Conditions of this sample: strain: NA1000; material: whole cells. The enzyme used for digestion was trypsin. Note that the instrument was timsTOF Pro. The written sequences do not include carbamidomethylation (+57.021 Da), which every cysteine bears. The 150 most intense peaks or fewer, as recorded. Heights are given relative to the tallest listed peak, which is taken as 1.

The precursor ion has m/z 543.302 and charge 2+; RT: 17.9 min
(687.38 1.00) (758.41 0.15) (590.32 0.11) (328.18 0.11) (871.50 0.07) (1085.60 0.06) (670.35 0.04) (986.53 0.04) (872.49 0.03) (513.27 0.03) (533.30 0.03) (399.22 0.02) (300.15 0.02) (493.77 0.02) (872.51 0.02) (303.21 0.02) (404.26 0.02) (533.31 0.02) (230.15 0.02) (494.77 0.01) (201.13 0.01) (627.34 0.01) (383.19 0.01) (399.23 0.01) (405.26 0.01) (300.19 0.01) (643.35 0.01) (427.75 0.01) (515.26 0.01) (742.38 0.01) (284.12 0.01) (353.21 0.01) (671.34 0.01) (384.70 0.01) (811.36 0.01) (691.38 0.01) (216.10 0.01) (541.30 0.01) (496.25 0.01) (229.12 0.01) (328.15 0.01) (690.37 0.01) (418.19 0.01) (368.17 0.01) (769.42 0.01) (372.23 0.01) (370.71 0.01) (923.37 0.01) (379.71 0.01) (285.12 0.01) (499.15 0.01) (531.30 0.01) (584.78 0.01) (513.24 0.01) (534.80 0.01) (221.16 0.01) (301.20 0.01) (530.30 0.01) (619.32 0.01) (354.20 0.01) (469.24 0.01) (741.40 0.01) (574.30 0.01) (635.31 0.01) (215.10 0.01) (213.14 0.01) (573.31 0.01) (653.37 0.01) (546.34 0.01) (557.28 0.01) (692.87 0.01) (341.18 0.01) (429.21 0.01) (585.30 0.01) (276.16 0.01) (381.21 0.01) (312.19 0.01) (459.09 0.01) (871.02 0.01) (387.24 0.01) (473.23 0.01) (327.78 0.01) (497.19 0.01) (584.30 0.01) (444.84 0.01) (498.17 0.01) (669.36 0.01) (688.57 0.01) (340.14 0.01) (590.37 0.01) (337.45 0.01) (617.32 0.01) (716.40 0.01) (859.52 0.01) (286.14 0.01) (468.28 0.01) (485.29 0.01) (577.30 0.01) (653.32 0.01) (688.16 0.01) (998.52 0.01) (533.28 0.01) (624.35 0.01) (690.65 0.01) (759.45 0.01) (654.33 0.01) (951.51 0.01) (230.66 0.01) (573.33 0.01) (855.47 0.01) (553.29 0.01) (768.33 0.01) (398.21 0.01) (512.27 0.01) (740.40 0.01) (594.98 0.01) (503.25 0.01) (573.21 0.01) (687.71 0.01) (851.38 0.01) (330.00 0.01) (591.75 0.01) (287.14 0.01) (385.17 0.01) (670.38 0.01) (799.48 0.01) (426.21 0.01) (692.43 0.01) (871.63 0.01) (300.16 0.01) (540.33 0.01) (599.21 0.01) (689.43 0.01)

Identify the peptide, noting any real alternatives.
VDLAPGETKR
Estimated probability: 0.99

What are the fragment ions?
215.10 b2, 229.12 int. DL, 230.15 int. TK, 284.12 int. PGE, 300.15 int. DLA, 300.19 a3, 303.21 y2, 328.18 b3, 370.71 y7-H2O^2, 379.71 y7^2, 381.21 b4-H2O, 387.24 y3-NH3, 399.22 b4, 404.26 y3, 493.77 y9^2, 533.30 y4, 553.29 b6, 590.32 y5, 669.36 y6-H2O, 670.35 y6-NH3, 687.38 y6, 740.40 y7-H2O, 758.41 y7, 871.50 y8, 872.51 y8 iso1, 986.53 y9, 1085.60 precursor

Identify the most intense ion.
The peak at m/z 687.38 is y6: the last 6 residues (PGETKR), charge 1+.

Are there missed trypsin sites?
The sequence shows 1: after K9.

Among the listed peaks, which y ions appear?
y2, y3, y4, y5, y6, y7, y8 and y9.

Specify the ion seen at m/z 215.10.
m/z 215.10 is assigned as b2, that is, the first 2 residues (VD), charge 1+.